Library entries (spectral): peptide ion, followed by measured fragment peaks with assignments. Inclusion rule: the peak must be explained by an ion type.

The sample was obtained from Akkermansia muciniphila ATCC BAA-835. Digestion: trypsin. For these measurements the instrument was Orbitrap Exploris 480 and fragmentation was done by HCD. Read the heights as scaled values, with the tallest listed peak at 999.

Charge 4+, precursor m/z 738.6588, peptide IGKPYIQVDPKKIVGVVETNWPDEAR
101.071 56 Q immonium
102.055 74 E immonium
136.076 127 Y immonium
159.092 358 W immonium
175.119 82 y1
246.157 93 y2
294.143 138 y5^2
299.207 66 b3
330.166 84 int VET
375.198 109 y3
387.181 63 y6^2
490.229 77 y4
587.278 999 y5
672.421 72 b6
734.404 64 precursor-NH3^4
773.359 275 y6
800.459 45 b7
887.397 182 y7
899.527 46 b8
918.070 56 b17^2
982.575 46 b18^2
988.451 135 y8
1014.563 240 b9
1090.134 129 b20^2
1117.487 93 y9
Probability: 99%

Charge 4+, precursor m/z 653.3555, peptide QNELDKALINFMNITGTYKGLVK
101.071 287 a1
102.055 145 E immonium
104.053 343 M immonium
120.081 739 F immonium
129.102 720 y1-H2O
130.087 176 y1-NH3
136.076 220 Y immonium
147.113 367 y1
157.134 253 int AL-CO
185.129 171 int AL
187.144 445 int IT-CO
200.140 276 int KA
215.139 221 int IT
226.083 142 b2-NH3
228.135 184 int IN
234.124 200 int NF-CO
243.109 102 b2
246.091 220 int MN
246.182 97 y2
262.120 157 int NF
298.215 133 int ALI
355.126 182 b3-NH3
393.159 199 int NFM
416.289 218 y4
433.263 110 y8^2
483.784 244 y9^2
540.330 125 y10^2
544.385 102 y5
561.301 122 b10-H2O^2
582.255 141 b5-H2O
597.348 357 y11^2
634.840 107 b11-H2O^2
635.327 205 b11-NH3^2
649.106 297 precursor-NH3^4
662.871 359 y12^2
707.446 145 y6
736.405 325 y13^2
757.374 250 b13-H2O^2
782.370 461 b7-NH3
784.422 160 y14-H2O^2
793.425 458 y14^2
799.409 188 b7
808.489 133 y7
849.970 153 y15^2
865.514 711 y8
895.450 482 b8-NH3
912.487 128 b8
948.541 101 y9-H2O
966.564 999 y9
1008.548 271 b9-NH3
1079.645 165 y10
1193.695 274 y11
1324.734 122 y12
Probability: 99%

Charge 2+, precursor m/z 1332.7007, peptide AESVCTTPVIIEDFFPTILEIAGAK
120.081 68 F immonium
129.102 119 y1-H2O
169.133 125 int PV-CO
173.093 49 a2
197.129 220 int PV
201.087 178 b2
270.110 161 b3-H2O
275.171 121 y3
288.124 145 b3
290.118 122 int SVC
310.212 210 int PVI
346.210 209 y4
359.192 56 a4
369.174 198 b4-H2O
387.182 85 b4
411.261 69 int TPVI
423.298 109 int PVII
459.292 175 y5
472.189 85 b5-H2O
490.200 142 b5
552.338 92 int PVIIE
554.321 55 int PTILE
573.233 162 b6-H2O
588.340 150 y6
591.247 95 b6
664.297 65 a7
667.367 160 int PVIIED
674.280 528 b7-H2O
692.290 159 b7
701.421 227 y7
870.407 104 b9-H2O
888.422 82 b9
983.491 109 b10-H2O
987.056 88 y18^2
987.563 189 y18^2 isotope
1001.497 47 b10
1012.604 999 y10
1114.564 51 b11
1159.655 368 y11
1421.769 273 y13
1550.810 430 y14
1551.819 457 y14 isotope
1663.901 428 y15
1664.901 480 y15 isotope
1776.976 188 y16
1777.994 247 y16 isotope
1973.107 450 y18
1974.112 693 y18 isotope
Probability: 99%

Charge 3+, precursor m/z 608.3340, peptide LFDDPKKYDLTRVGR
120.081 385 F immonium
136.076 80 Y immonium
175.119 62 y1
213.088 45 int DP
226.155 57 int PK
233.165 307 a2
235.107 70 int FD-CO
261.160 79 b2
263.102 71 int FD
351.225 196 y6^2
376.190 36 b3
378.128 53 int FDD
483.272 82 y12^3
490.272 62 y8^2
491.211 59 b4
521.614 106 y13^3
554.318 147 y9^2
570.638 368 y14^3
602.331 44 precursor-H2O^3
602.655 77 precursor-NH3^3
618.367 87 y10^2
632.342 31 int PKKYD
658.382 70 y11-NH3^2
666.891 999 y11^2
701.448 44 y6
724.407 176 y12^2
772.918 53 y13-H2O^2
773.411 67 y13-NH3^2
781.919 508 y13^2
846.942 29 y14-NH3^2
855.452 198 y14^2
1122.532 48 b9
Probability: 99%